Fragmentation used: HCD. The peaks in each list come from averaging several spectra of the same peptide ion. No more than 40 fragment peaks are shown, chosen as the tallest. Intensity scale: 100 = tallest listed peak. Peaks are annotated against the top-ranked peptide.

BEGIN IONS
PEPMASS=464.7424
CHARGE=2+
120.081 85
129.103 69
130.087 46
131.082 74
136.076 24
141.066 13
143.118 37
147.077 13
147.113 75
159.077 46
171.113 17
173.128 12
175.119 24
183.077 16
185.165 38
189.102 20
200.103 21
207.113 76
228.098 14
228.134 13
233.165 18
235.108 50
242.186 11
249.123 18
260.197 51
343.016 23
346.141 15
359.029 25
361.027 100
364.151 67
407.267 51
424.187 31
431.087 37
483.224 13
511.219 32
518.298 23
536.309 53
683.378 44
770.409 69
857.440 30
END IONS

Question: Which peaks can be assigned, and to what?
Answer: {"147.113": "y1+", "260.197": "y2+", "407.267": "y3+", "536.309": "y4+", "683.378": "y5+", "770.409": "y6+", "857.440": "y7+", "159.077": "b2+", "129.103": "y1-H2O+", "130.087": "y1-NH3+", "242.186": "y2-H2O+", "518.298": "y4-H2O+", "141.066": "b2-H2O+", "228.098": "b3-H2O+", "131.082": "a2+", "207.113": "int(SF-CO)", "235.108": "int(SF)", "346.141": "int(SFE-H2O)", "364.151": "int(SFE)", "424.187": "int(FEF)", "511.219": "int(SFEF)", "120.081": "imm F"}

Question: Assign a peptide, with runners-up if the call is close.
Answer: ASSFEFIK
How sure: 99%
Other candidates: -

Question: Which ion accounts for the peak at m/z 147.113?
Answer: m/z 147.113 corresponds to y1+, i.e. the last residue (K), charge 1+.

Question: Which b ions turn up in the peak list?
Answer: b2.

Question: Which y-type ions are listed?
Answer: y1, y2, y3, y4, y5, y6 and y7.